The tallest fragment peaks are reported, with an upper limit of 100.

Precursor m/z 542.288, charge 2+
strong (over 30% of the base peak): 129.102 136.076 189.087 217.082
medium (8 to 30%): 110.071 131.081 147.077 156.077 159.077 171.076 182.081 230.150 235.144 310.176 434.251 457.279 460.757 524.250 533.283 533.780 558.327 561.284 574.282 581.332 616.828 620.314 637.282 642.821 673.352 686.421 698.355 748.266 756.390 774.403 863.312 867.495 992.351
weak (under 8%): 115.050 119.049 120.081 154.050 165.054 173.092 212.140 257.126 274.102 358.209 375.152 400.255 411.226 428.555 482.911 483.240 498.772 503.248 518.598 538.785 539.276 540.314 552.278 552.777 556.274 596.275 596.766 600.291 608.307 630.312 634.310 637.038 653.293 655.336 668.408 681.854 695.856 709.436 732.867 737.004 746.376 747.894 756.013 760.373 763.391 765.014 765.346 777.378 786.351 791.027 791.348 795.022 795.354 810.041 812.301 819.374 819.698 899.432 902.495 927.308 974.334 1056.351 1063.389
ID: SEGTKAVTKY (confident)
Mods: none | Molecular formula: C47H78N12O17 | Share of listed intensity explained: 37% | Bond coverage: 9 of 9 | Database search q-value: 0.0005 | Neutral mass: 1082.561 Da
Fragment matches:
136.076,imm Y
182.081,y1
189.087,a2
217.082,b2
274.102,b3
310.176,y2
358.209,int(GTKA)
375.152,b4
400.255,int(TKAV)
411.226,y3
434.251,y8 2+
498.772,y9 2+
503.248,b5
533.283,precursor-H2O 2+
533.780,precursor-NH3 2+
556.274,b6-H2O
574.282,b6
581.332,y5
655.336,b7-H2O
673.352,b7
756.390,b8-H2O
774.403,b8
867.495,y8
902.495,b9

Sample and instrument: The study covers Escherichia coli and Homo sapiens. The study asks whether proteasome-derived peptides act as antimicrobial defense peptides and how proteasome composition changes during bacterial infection. A549 lung epithelial cells were infected with Salmonella enterica for 1 or 4 hours in triplicate and analysed by whole-cell shotgun proteomics, peptidomics of proteasome-derived peptides (MAPP) and proteasome pull-down proteomics. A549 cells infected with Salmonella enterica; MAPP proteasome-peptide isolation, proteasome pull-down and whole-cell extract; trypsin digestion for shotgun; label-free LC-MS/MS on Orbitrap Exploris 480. No protease was added before measurement. Mass spectrometer: Orbitrap Exploris 480. Fragmentation method: HCD.